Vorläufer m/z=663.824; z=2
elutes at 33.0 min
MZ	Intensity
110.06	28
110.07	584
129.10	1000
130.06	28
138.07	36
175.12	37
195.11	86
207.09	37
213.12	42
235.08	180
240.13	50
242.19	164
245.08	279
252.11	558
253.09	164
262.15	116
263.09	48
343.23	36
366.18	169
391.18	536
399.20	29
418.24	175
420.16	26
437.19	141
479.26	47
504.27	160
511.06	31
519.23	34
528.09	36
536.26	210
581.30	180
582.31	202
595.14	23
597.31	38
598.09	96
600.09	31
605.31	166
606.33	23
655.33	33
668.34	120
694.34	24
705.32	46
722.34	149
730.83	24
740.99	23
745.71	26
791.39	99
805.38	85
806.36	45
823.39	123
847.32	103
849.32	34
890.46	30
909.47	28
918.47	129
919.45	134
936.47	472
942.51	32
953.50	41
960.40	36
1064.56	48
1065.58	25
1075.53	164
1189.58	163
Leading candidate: HNGQVWTLKED - 99%
Elemental formula: C58H87N17O19 | Calculated monoisotopic mass: 1325.6364 Da | Cleavages seen: 9 of 10 | Protein match: Protein kinase C-binding protein NELL1 (NELL1, Q92832) | Position in protein: 642-652 | Precursor neutral mass: 1325.633 Da
Fragment ions: 263.09 y2, 391.18 y3, 504.27 y4, 605.31 y5, 791.39 y6, 890.46 y7, 1075.53 y9, 1189.58 y10, 252.11 b2, 437.19 b4, 536.26 b5, 722.34 b6, 823.39 b7, 936.47 b8, 1064.56 b9, 597.31 b10^2+, 245.08 y2-H2O, 235.08 b2-NH3, 420.16 b4-NH3, 519.23 b5-NH3, 705.32 b6-NH3, 805.38 b7-H2O, 806.36 b7-NH3, 918.47 b8-H2O, 694.34 a6, 242.19 internal-LK, 343.23 internal-TLK, 399.20 internal-NGQV, 110.07 H immonium

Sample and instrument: The biological material was derived from Homo sapiens. The data were collected using HCD fragmentation.